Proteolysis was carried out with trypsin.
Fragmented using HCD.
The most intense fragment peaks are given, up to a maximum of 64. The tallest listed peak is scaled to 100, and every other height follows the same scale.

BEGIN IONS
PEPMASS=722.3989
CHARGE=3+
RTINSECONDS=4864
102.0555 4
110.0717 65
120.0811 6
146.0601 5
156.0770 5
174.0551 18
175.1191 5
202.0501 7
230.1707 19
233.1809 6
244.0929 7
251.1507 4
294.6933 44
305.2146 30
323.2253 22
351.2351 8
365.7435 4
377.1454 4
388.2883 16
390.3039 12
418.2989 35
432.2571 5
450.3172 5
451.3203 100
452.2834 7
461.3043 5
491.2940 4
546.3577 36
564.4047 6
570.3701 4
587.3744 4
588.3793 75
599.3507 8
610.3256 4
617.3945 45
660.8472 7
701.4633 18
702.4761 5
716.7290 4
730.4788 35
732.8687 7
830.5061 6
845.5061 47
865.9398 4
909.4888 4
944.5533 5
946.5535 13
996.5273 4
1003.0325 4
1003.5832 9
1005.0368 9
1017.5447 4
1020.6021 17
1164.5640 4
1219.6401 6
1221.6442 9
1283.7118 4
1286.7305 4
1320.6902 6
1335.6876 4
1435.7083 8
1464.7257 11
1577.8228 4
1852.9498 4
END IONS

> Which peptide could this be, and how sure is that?
(+304.21)-LQALDTGW(+31.99)NELHK(+304.21) (prob. 0.90)

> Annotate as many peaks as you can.
- y_1, 451.3203
- y_2, 588.3793
- y_2++, 294.6933
- y_3, 701.4633
- y_3++, 351.2351
- y_4, 830.5061
- y_5, 944.5533
- y_7, 1219.6401
- y_7++, 610.3256
- y_8, 1320.6902
- y_8++, 660.8472
- y_9, 1435.7083
- b_1, 418.2989
- b_2, 546.3577
- b_3, 617.3945
- b_4, 730.4788
- b_5, 845.5061
- b_6, 946.5535
- b_7, 1003.5832
- b_8, 1221.6442
- b_9, 1335.6876
- b_10, 1464.7257
- b_11, 1577.8228
- y_2-H2O, 570.3701
- y_12-NH3++, 865.9398
- a_1, 390.3039
- precursor-NH3+++, 716.7290
- int NE, 244.0929
- int LH, 251.1507
- int TGW(+31.99), 377.1454
- imm(E), 102.0555
- imm(H), 110.0717
- whole tag, 305.2146

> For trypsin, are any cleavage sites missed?
Missed sites: 0.

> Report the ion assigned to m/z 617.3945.
m/z 617.3945 is identified as b_3, representing the first 3 residues (LQA), charge 1+.

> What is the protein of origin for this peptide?
Spectrin beta chain, non-erythrocytic 1 (SPTBN1, Q01082, Homo sapiens), residues 1144 to 1156.

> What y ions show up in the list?
y1, y2, y3, y4, y5, y7, y8 and y9.